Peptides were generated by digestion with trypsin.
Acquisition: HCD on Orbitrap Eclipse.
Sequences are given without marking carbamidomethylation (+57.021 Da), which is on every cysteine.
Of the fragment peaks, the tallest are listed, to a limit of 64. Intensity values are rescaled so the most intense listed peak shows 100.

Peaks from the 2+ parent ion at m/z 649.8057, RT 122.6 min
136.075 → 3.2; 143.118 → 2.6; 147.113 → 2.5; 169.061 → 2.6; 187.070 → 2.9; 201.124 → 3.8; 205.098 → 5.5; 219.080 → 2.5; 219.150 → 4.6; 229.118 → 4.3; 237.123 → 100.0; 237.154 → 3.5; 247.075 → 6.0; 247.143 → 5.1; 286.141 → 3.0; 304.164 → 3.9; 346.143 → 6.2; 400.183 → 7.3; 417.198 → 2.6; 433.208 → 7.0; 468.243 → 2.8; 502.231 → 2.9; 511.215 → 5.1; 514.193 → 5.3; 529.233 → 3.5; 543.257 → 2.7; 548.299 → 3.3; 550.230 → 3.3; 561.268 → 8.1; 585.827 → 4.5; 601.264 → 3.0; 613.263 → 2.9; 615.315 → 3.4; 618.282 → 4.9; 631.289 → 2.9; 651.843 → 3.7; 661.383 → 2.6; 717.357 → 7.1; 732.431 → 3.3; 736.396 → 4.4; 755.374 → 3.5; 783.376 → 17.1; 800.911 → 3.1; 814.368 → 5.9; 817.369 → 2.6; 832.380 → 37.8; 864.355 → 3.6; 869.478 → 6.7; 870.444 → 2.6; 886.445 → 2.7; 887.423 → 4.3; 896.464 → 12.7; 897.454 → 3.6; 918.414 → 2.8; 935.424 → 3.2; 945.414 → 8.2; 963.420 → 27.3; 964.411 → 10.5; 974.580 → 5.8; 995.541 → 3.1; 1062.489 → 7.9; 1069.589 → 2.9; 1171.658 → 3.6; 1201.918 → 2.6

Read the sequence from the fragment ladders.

From precursor m/z 649.8057 and charge 2+, the neutral mass comes to 1297.597 Da.

b series, read from the N-terminus, beginning at a proton (1.007):
b2 205.098: +204.091 = a gap, perhaps F + G
b3 304.164: +99.066 = V
b4 433.208: +129.044 = E
b5 561.268: +128.060 = Q
b6 618.282: +57.014 = G
b7 717.357: +99.075 = V
b8 832.380: +115.023 = D
b9 963.420: +131.040 = M
b10 1062.489: +99.069 = V
From the final b ion to the whole peptide (MH+ minus water): 218.10 = a gap, perhaps A + F

Result: [204.091 Da]VEQGVDMV[218.10 Da], incomplete where a mass is shown.

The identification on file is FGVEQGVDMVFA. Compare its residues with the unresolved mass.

204.091 = FG (calculated 204.090)
218.10 = FA (calculated 218.106)
Calculated mass 1297.601 Da; observed 1297.597 Da.

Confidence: 99%
Marked peaks:
237.12,y2
832.38,b8
963.42,b9
945.41,b9-H2O
561.27,b5
1062.49,b10
400.18,QGVD internal
717.36,b7
433.21,b4
346.14,VDM internal
247.08,DM internal
814.37,b8-H2O
205.10,b2
247.14,VF internal
618.28,b6
219.15,VF-CO internal
229.12,VE internal
304.16,b3
201.12,VE-CO internal
935.42,a9
601.26,b6-NH3
286.14,GVE internal
543.26,b5-H2O
219.08,DM-CO internal